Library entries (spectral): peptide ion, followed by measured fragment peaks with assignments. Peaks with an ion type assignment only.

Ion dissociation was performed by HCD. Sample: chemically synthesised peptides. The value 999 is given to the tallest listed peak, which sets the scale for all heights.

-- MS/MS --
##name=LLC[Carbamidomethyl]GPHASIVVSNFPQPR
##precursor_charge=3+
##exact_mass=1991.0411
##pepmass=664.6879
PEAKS
120.081 192 [imm F], 133.043 46 [imm C(cam)], 175.119 44 [y1], 185.165 61 [internal IV-CO], 187.108 45 [internal VS],
199.181 199 [a2], 202.082 96 [internal SN], 213.160 36 [internal IV], 226.118 71 [internal PQ], 227.175 88 [b2],
249.145 110 [y4^2], 255.145 84 [y2-NH3], 272.171 171 [y2], 322.680 32 [y5^2], 400.229 50 [y3],
418.706 52 [b8^2], 466.245 36 [b9-H2O^2], 475.249 40 [b9^2], 480.256 44 [y4-NH3], 497.283 999 [y4],
524.783 52 [b10^2], 644.353 254 [y5], 741.373 37 [y6-NH3], 748.395 45 [b14^2], 749.379 78 [b7],
758.395 265 [y6], 818.401 53 [b8-H2O], 828.402 106 [y7-NH3], 836.408 175 [b8], 845.426 596 [y7],
874.930 48 [y16-NH3^2], 883.443 79 [y16^2], 927.475 79 [y8-NH3], 931.480 132 [b9-H2O], 944.496 253 [y8],
949.492 296 [b9], 1030.542 36 [b10-H2O], 1043.569 54 [y9], 1048.560 400 [b10], 1147.630 81 [b11]
Confidence: almost certain, 99%

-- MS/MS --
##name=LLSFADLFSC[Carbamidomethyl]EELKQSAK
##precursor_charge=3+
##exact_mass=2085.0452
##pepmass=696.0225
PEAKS
120.081 398 [imm F], 129.102 208 [y1-H2O], 130.086 72 [y1-NH3], 147.113 141 [y1], 187.071 41 [internal AD],
199.180 999 [a2], 201.123 172 [y2-NH3], 207.113 490 [internal SF-CO], 218.151 66 [y2], 219.113 44 [internal FA],
227.175 339 [b2], 229.118 105 [internal DL], 233.164 76 [internal LF-CO], 235.108 408 [internal SF], 248.070 48 [internal SC[Carbamidomethyl]],
261.160 51 [internal LF], 288.136 39 [internal SFA-H2O], 296.195 83 [b3-H2O], 300.155 119 [internal ADL], 305.182 128 [y3],
306.144 119 [internal SFA], 314.208 75 [b3], 334.139 204 [internal FAD], 415.225 70 [y4-H2O], 416.215 68 [y4-NH3],
419.123 59 [internal C[Carbamidomethyl]EE], 419.230 62 [internal LSFA], 421.172 247 [internal SFAD], 433.239 150 [y4], 506.158 90 [internal SC[Carbamidomethyl]EE],
546.774 59 [y9^2], 561.336 197 [y5], 590.288 110 [y10^2], 663.819 102 [y11^2], 674.419 124 [y6],
720.362 46 [y12^2], 777.881 46 [y13^2], 803.465 106 [y7], 813.404 69 [y14^2], 932.504 114 [y8],
1092.538 119 [y9], 1179.567 343 [y10], 1326.632 203 [y11]
Confidence: almost certain, 99%

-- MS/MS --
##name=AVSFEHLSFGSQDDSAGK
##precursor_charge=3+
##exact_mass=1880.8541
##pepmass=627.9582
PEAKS
110.071 260 [imm H], 120.081 155 [imm F], 129.102 134 [y1-H2O], 130.086 50 [y1-NH3], 143.118 999 [a2],
147.113 81 [y1], 171.113 254 [b2], 186.124 60 [y2-H2O], 187.108 27 [y2-NH3], 204.134 223 [y2],
207.113 121 [internal SF-CO], 223.155 68 [internal HL-CO], 235.107 55 [internal SF], 239.114 28 [internal EH-CO], 249.098 62 [internal EH-H2O],
251.150 104 [internal HL], 258.144 31 [b3], 267.109 139 [internal EH], 275.171 114 [y3], 320.169 23 [internal HLS-H2O],
338.183 31 [internal HLS], 359.120 21 [internal QDD], 362.204 190 [y4], 364.152 21 [internal SFE], 380.193 55 [internal EHL],
414.176 51 [internal FEH], 446.153 25 [internal SQDD], 467.227 21 [internal EHLS], 477.230 149 [y5], 501.209 266 [internal SFEH],
592.256 174 [y6], 665.800 21 [y13-H2O^2], 666.306 25 [y13-H2O^2 iso1], 671.315 40 [b6], 674.809 57 [y13^2],
703.289 77 [y7-NH3], 720.317 54 [y7], 807.348 64 [y8], 846.352 20 [y9-H2O], 856.385 50 [y16^2],
864.368 159 [y9], 871.430 24 [b8], 1011.438 92 [y10], 1080.459 38 [y11-H2O], 1098.469 238 [y11],
1211.552 92 [y12], 1348.619 27 [y13]
Confidence: almost certain, 99%

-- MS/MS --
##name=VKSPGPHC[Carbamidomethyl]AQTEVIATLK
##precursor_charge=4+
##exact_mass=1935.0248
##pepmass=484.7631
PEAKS
102.054 144 [imm E], 129.102 581 [y1-H2O], 147.112 176 [y1], 228.169 151 [b2], 273.185 135 [y5^2],
361.242 169 [y3], 432.282 566 [y4], 467.731 169 [b9^2], 480.256 129 [p-H2O^4], 480.509 127 [p-NH3^4],
531.759 384 [b10^2], 545.366 941 [y5], 573.280 482 [b11-H2O^2], 582.285 417 [b11^2], 637.802 189 [b12-H2O^2],
638.301 213 [b12-NH3^2], 644.433 746 [y6], 646.804 999 [b12^2], 696.339 285 [b13^2], 773.469 144 [y7]
Confidence: almost certain, 99%